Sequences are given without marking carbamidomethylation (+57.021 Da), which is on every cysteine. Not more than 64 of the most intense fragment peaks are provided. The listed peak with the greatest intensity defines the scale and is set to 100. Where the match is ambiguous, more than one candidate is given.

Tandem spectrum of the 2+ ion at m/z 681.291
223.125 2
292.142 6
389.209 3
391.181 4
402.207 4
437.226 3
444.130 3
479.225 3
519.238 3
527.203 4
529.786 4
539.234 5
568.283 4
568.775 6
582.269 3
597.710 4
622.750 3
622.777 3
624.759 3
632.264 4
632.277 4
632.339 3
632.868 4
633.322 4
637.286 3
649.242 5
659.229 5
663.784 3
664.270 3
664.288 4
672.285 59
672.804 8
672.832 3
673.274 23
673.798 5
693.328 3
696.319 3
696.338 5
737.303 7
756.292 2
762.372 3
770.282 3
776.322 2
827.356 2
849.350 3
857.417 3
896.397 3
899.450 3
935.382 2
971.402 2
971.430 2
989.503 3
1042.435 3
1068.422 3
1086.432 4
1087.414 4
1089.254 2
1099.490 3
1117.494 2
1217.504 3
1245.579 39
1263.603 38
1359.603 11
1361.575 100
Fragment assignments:
mz,ion
1361.575,precursor
672.285,precursor-H2O++
737.303,b6
649.242,b5-NH3
391.181,y3
568.283,b5-H3PO4
1086.432,b9
896.397,y8
696.319,y6
1068.422,b9-H2O
971.402,b8
1117.494,b10-H3PO4
Best candidate: QRT(ph)AEAFSDEK
Estimated confidence: very high, 99%
Modifications: phosphorylation on T3 | Matched intensity: 41% | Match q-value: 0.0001 | From protein: tRNA (guanine(37)-N(1))-methyltransferase (TRMT5, Q32P41) | Position in protein: 492-502 | Order taken from the database: Q1-T3, A4-E5, F7-S8, E10-K11

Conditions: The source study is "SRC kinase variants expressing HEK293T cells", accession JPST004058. organism=Homo sapiens. Protease used: trypsin.